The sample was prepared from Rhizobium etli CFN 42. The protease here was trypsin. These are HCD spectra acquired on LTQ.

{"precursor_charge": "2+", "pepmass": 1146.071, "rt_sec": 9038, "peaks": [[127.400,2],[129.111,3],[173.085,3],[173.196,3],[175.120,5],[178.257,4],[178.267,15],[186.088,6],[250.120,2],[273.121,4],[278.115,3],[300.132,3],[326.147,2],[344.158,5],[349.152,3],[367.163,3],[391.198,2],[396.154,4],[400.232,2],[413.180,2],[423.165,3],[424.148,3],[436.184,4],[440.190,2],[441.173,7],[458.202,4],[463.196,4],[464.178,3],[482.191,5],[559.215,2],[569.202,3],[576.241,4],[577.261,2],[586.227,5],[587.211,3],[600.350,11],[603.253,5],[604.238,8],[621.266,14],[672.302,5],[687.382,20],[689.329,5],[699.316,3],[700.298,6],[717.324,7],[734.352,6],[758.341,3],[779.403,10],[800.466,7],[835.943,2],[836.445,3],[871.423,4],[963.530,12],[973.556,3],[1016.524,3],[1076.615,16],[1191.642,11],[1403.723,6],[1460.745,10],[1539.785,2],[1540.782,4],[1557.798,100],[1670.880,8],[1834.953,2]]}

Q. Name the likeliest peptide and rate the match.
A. SANANYLPGPDDIYISPSQIR
Confidence in the match: near certain, 99%
Alternative assignments: none found

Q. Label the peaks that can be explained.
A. 175.120 = y1; 600.350 = y5; 687.382 = y6; 800.466 = y7; 963.530 = y8; 1076.615 = y9; 1191.642 = y10; 1403.723 = y12; 1460.745 = y13; 1557.798 = y14; 779.403 = y14^2; 1670.880 = y15; 835.943 = y15^2; 273.121 = b3; 344.158 = b4; 458.202 = b5; 621.266 = b6; 734.352 = b7; 1539.785 = y14-H2O; 1540.782 = y14-NH3; 326.147 = b4-H2O; 440.190 = b5-H2O; 441.173 = b5-NH3; 603.253 = b6-H2O; 604.238 = b6-NH3; 717.324 = b7-NH3; 186.088 = int(AN); 250.120 = int(NY-CO); 278.115 = int(NY); 300.132 = int(NAN); 349.152 = int(ANY); 367.163 = int(PGPD); 391.198 = int(NYL); 463.196 = int(NANY); 482.191 = int(PGPDD); 836.445 = y15^2+i